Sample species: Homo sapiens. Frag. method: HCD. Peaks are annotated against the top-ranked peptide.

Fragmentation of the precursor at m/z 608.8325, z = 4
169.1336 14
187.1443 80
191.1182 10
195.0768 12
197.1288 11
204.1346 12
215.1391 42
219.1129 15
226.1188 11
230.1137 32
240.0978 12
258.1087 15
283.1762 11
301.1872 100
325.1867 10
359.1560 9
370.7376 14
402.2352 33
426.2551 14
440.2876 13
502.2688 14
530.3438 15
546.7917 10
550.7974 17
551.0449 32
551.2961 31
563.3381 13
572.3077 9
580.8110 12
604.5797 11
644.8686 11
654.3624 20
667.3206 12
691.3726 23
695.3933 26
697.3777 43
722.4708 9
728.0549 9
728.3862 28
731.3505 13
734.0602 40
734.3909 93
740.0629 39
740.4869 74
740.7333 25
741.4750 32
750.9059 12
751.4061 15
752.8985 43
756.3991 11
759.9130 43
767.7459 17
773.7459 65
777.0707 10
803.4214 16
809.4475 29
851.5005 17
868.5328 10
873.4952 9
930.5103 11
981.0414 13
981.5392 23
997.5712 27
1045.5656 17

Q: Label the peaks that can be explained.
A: 204.1346 [y2+], 301.1872 [y3+], 402.2352 [y4+], 370.7376 [y7++], 868.5328 [y8+], 997.5712 [y9+], 563.3381 [y10++], 644.8686 [y11++], 695.3933 [y12++], 759.9130 [y13++], 809.4475 [y14++], 873.4952 [y15++], 930.5103 [y16++], 981.0414 [y17++], 654.3624 [y17+++], 1045.5656 [y18++], 697.3777 [y18+++], 740.0629 [y19+++], 773.7459 [y20+++], 215.1391 [b2+], 283.1762 [y3-H2O+], 851.5005 [y8-NH3+], 426.2551 [y8-NH3++], 750.9059 [y13-H2O++], 751.4061 [y13-NH3++], 197.1288 [b2-H2O+], 325.1867 [b3-H2O+], 187.1443 [a2+], 604.5797 [prec-NH3++++], 226.1188 [internal QP], 230.1137 [internal TQ], 240.0978 [internal QE-H2O], 258.1087 [internal QE], 359.1560 [internal TQE], 440.2876 [internal PLKT], 981.5392 [y17++ M+1]

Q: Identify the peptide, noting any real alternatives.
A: LTQETNKVETYKEQPLKTPGK (99%)

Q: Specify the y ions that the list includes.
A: y2, y3, y4, y7, y8, y9, y10, y11, y12, y13, y14, y15, y16, y17, y18, y19 and y20.

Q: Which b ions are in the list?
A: b2.